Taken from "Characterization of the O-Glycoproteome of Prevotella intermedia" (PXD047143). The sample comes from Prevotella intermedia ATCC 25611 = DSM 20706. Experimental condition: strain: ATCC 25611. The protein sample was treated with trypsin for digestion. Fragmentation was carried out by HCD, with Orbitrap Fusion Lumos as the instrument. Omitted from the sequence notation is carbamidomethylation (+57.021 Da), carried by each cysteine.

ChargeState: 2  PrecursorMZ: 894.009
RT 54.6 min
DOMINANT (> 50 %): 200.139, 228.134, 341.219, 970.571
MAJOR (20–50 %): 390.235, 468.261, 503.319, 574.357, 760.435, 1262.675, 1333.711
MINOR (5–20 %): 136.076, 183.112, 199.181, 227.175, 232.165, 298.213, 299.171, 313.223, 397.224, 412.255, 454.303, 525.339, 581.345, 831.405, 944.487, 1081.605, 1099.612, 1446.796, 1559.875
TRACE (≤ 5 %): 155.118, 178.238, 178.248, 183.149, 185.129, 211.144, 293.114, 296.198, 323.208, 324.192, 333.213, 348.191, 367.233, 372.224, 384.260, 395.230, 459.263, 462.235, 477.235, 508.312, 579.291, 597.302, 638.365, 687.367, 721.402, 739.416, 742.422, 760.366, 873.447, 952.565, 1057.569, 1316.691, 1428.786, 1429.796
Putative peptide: unidentified